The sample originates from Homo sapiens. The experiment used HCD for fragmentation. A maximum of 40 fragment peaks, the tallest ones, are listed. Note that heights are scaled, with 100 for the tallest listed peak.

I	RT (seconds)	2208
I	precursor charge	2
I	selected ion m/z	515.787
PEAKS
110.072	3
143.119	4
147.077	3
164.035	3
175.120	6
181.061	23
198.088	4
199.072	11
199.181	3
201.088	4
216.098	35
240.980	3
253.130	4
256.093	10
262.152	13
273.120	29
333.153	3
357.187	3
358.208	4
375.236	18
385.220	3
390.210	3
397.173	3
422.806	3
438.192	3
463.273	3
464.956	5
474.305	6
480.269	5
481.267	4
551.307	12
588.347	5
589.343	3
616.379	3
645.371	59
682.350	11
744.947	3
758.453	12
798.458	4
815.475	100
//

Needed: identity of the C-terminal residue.
The residue is arginine (R).

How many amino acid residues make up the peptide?
10 residues long.

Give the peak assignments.
175.120: y1, 198.088: b2-H2O, 199.072: b2-NH3, 216.098: b2, 256.093: b3-NH3, 262.152: y2, 273.120: b3, 358.208: y3-NH3, 375.236: y3, 474.305: y4, 588.347: y5, 645.371: y6, 758.453: y7, 815.475: y8

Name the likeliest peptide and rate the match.
SQGLGNVLSR 99%

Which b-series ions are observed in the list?
b2 and b3.

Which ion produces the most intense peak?
That peak, m/z 815.475, is y8: the last 8 residues (GLGNVLSR), charge 1+.